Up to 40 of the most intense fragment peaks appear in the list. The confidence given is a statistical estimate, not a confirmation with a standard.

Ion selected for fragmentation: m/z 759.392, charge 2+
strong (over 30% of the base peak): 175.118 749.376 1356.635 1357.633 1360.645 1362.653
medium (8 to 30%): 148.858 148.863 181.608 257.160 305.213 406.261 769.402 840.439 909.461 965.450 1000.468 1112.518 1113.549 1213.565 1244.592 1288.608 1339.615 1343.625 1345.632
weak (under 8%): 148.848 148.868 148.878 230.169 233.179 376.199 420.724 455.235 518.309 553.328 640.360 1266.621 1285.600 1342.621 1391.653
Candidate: (+304.21)-TFSEAC(+57.02)LMVR (99%)
Elemental formula: C59[13C]7H109N15[15N]2O19S2
Share of listed intensity explained: 31%
Bonds covered: 9 of 9
Protein match: Small ribosomal subunit protein mS29 (DAP3, P51398)
Residues: 93-102
Order not fixed by the main ion series: none
Fragment annotation: 175.118 -> y1; 518.309 -> y4; 749.376 -> y6; 965.450 -> y8; 1112.518 -> y9; 406.261 -> b1; 553.328 -> b2; 640.360 -> b3; 769.402 -> b4; 840.439 -> b5; 1000.468 -> b6; 1113.549 -> b7; 1244.592 -> b8; 257.160 -> y2-17; 305.213 -> cleaved tag

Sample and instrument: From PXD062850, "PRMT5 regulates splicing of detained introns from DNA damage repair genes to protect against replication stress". Species of origin: Homo sapiens. Recorded for this sample: material: Merkel cell carcinoma cells. Cleavage enzyme: trypsin. The measurements used Orbitrap Eclipse as the mass spectrometer and HCD for fragmentation.